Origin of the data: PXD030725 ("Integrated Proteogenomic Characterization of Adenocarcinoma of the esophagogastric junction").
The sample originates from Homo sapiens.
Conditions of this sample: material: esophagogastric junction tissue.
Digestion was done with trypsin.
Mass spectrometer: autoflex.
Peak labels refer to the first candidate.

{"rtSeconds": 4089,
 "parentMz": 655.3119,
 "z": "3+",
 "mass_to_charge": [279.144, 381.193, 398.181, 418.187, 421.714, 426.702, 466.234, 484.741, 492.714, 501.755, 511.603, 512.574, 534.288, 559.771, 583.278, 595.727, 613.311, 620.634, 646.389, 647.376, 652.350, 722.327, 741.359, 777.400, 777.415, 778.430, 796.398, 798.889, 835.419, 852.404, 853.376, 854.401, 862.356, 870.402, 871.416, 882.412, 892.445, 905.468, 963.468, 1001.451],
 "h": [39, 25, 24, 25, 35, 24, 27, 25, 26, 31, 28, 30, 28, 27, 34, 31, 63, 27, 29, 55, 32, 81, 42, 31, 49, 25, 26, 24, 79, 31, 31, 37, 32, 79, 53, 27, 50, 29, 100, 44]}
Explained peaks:
- y6, 646.389
- y7, 777.415
- y8, 892.445
- y9, 963.468
- b5, 613.311
- b6, 741.359
- b7, 870.402
- b8, 1001.451
- b7-H2O, 852.404
- b7-NH3, 853.376
- b7-H2O 2+, 426.702
- b8-NH3 2+, 492.714
Sequences that fit:
- ITHFNQEMADMIADSLK (fairly high)
Elemental formula: C84H134N22O28S2 | Calculated monoisotopic mass: 1962.9179 Da | Precursor error: -2.1 ppm | Matched intensity: 37% | Cleavages seen: 7 of 16 | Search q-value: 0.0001 | Species: Homo sapiens | Specificity: one end was not made by the enzyme | Order not fixed by the main ion series: I1-N5, I12-K17